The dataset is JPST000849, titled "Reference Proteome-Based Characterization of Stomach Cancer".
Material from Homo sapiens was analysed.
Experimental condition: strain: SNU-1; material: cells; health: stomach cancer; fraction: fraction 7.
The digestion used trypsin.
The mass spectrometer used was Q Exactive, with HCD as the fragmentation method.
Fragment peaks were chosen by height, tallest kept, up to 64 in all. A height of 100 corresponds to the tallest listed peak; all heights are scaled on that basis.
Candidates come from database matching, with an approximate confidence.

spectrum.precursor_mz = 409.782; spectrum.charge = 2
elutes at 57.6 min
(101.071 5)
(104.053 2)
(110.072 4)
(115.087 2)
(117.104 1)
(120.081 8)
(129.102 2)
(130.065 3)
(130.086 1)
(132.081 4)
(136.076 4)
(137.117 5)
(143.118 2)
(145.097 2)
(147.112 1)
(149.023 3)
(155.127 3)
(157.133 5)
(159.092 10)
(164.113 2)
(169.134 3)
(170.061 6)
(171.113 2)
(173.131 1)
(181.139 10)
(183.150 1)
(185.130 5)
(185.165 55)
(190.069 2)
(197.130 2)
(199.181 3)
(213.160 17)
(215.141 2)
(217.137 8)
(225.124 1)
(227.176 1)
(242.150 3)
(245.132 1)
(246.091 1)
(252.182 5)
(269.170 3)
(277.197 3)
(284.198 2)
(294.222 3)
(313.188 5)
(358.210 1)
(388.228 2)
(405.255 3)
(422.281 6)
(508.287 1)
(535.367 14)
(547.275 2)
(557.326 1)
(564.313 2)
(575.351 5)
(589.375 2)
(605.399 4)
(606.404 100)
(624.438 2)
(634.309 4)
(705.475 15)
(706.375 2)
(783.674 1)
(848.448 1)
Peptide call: LVALQLR(+6)
Assignment confidence: 0.99
PTMs: a heavy SILAC label on R7
Calculated monoisotopic mass: 817.5481 Da
Bonds covered: 6 of 6
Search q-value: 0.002
From protein: Proteasome assembly chaperone 2 (PSMG2, Q969U7)
Species: Homo sapiens
Neutral mass: 817.549 Da
Fragment annotation:
y5 606.404
a2 185.165
b2 213.160
y6 705.475
y4 535.367
y1 181.139
y3 422.281
int AL 185.130
int AL-CO 157.133
immonium Q 101.071
int ALQ 313.188
y3-NH3 405.255
y2 294.222
int LQ 242.150
y2-NH3 277.197
y1-NH3 164.113
b3 284.198
y5-NH3 589.375
int VA-CO 143.118
int VA 171.113